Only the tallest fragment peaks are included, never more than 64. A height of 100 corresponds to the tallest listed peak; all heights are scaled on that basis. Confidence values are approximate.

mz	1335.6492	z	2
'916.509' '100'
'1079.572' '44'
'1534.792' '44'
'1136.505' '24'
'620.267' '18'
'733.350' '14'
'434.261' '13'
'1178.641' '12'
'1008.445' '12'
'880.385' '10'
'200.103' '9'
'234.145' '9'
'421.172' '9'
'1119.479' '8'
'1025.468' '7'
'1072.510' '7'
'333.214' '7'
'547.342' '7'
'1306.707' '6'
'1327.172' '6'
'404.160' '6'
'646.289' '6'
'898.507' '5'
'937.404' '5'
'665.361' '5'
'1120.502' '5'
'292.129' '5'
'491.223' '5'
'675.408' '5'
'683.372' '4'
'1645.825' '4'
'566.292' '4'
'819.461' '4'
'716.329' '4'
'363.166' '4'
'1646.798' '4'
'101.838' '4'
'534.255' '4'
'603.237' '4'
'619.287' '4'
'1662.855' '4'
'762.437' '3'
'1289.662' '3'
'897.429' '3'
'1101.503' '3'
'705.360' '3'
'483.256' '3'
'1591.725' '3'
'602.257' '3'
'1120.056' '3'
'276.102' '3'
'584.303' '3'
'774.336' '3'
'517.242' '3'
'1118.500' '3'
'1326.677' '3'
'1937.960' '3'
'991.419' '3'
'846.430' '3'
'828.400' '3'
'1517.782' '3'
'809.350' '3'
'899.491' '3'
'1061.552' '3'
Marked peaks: 234.15 y2; 333.21 y3; 434.26 y4; 547.34 y5; 675.41 y6; 762.44 y7; 819.46 y8; 916.51 y9; 1079.57 y10; 1178.64 y11; 1306.71 y12; 1534.79 y14; 1662.86 y15; 1937.96 y17; 200.10 b2; 363.17 b3; 491.22 b4; 620.27 b5; 733.35 b6; 880.39 b7; 1008.45 b8; 1136.51 b9; 1591.73 b13; 898.51 y9-H2O; 899.49 y9-NH3; 1289.66 y12-NH3; 1645.83 y15-NH3; 602.26 b5-H2O; 603.24 b5-NH3; 716.33 b6-NH3; 991.42 b8-NH3; 1072.51 b9-CH4SO; 1118.50 b9-H2O; 1119.48 b9-NH3; 705.36 a6; 276.10 internal M[Oxidation]Q; 292.13 internal QY; 404.16 internal M[Oxidation]QQ; 421.17 internal YQE; 483.26 internal PGSQL; 517.24 internal IM[Oxidation]QQ; 534.26 internal YQEI; 584.30 internal PGSQLT; 619.29 internal PMQVY
Proposed sequence: AQYQEIM[Oxidation]QQPMQVYPGSQLTVSK (prob. 0.99)
PTMs: oxidation on M7
Monoisotopic mass: 2669.2829 Da
Precursor error: +0.3 ppm
Backbone bonds with an ion: 19 of 22
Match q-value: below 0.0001
Source protein: Sodium ion-translocating decarboxylase, beta subunit (Amuc_0204, B2UM99)
Species: Akkermansia muciniphila
Precursor neutral mass: 2669.284 Da

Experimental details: Sample: Akkermansia muciniphila ATCC BAA-835. Experimental condition: strain: MucT (ATCC BAA-835); material: cells; medium: basal medium; treatment: vehicle control; time: 21 h. Enzymatic digestion was performed using trypsin. Instrument and fragmentation method: Orbitrap Exploris 480, HCD.